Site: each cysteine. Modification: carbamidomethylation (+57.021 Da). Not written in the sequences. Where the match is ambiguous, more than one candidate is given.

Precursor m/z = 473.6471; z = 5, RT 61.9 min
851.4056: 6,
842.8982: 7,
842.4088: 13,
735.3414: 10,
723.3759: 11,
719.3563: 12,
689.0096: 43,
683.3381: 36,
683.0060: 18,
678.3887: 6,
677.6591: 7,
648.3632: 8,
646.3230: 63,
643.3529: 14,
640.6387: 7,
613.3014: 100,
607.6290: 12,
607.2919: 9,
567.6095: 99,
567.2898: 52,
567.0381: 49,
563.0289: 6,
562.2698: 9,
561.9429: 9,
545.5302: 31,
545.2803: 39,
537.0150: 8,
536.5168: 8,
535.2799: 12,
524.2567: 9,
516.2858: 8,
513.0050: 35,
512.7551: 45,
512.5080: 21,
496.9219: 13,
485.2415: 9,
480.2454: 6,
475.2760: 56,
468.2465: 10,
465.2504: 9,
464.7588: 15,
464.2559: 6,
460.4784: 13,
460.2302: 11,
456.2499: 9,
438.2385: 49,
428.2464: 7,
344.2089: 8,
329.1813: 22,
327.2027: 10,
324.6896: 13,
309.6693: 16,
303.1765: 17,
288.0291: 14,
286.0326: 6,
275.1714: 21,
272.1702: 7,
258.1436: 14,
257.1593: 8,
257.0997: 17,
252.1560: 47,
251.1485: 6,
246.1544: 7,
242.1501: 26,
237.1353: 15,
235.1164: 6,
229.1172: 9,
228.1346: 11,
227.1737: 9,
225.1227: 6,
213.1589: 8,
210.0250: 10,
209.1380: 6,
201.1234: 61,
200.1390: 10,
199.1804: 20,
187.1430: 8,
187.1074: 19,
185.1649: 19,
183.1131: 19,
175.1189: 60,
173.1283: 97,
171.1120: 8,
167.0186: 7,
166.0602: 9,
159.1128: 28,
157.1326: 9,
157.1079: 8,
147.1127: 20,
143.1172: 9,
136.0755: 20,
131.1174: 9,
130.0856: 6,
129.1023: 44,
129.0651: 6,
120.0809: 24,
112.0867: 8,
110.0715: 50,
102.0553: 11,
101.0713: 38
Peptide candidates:
* VSLQVHPDRVGEGDKEDATRR (99%)
PTMs: none | Molecular formula: C97H162N34O35 | Share of listed intensity explained: 35% | Cleavages seen: 11 of 20 | Protein: DnaJ homolog subfamily C member 9 (DNAJC9, Q8WXX5) | Residues: 38-58 | Organism: Homo sapiens
Annotation:
613.3014  y16(3+)
567.6095  y15(3+)
646.3230  y17(3+)
175.1189  y1
110.0715  Imm-H
438.2385  y7(2+)
252.1560  y4(2+)
689.0096  y18(3+)
101.0713  Imm-Q
159.1128  a2
329.1813  int. SLQ
187.1074  b2
309.6693  y5(2+)
496.9219  y13(3+)
842.4088  y15-17(2+)
102.0553  Imm-E
524.2567  y9(2+)
112.0867  Imm-R-17
157.1079  y1-18
428.2464  b4

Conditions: The sample under study is from Homo sapiens. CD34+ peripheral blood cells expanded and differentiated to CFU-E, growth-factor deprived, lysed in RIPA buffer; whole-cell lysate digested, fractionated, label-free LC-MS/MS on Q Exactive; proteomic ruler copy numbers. Sample conditions: strain: primary erythroid progenitor (CFU-E) cells; material: whole cell lysate; clinical group: healthy donor; treatment: unstimulated, growth factor deprived; method: label-free LC-MS/MS, Q Exactive. Peptides were generated by digestion with trypsin. Fragmented using HCD.